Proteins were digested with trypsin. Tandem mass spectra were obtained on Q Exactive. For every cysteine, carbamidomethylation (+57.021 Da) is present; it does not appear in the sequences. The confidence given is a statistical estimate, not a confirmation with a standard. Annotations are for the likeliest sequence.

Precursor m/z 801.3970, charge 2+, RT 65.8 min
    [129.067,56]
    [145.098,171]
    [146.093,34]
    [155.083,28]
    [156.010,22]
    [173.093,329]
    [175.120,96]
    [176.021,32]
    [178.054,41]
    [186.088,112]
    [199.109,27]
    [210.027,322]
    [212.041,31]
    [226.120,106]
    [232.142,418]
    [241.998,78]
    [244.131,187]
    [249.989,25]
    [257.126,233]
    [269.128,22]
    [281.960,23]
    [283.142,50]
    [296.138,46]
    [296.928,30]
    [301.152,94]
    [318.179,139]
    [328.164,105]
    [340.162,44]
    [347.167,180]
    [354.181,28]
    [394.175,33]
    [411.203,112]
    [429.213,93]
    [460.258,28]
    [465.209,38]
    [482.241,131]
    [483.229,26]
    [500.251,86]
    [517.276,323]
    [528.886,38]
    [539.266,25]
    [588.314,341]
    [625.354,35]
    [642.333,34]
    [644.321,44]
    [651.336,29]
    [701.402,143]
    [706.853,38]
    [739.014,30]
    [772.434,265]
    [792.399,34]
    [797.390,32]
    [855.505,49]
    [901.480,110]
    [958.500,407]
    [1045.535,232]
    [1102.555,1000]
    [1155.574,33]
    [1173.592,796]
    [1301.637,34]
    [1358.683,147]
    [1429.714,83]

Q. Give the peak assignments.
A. 129.067 is int. AG, 145.098 is a2, 155.083 is b2-18, 173.093 is b2, 175.120 is y1, 186.088 is int. GQ, 226.120 is b3-18, 232.142 is y2, 244.131 is b3, 257.126 is int. AGQ, 283.142 is b4-18, 301.152 is b4, 328.164 is int. AAGQ, 347.167 is y3, 411.203 is b5-18, 429.213 is b5, 460.258 is y4, 482.241 is b6-18, 500.251 is b6, 517.276 is y5, 539.266 is b7-18, 588.314 is y6, 651.336 is y14^2, 701.402 is y7, 706.853 is y16-17^2, 772.434 is y8, 792.399 is precursor-18^2, 901.480 is y9, 958.500 is y10, 1045.535 is y11, 1102.555 is y12, 1155.574 is y13-18, 1173.592 is y13, 1358.683 is y15, 1429.714 is y16

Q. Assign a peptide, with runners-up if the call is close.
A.
- TAAGQAGSGEALAGLDGR, probability 0.99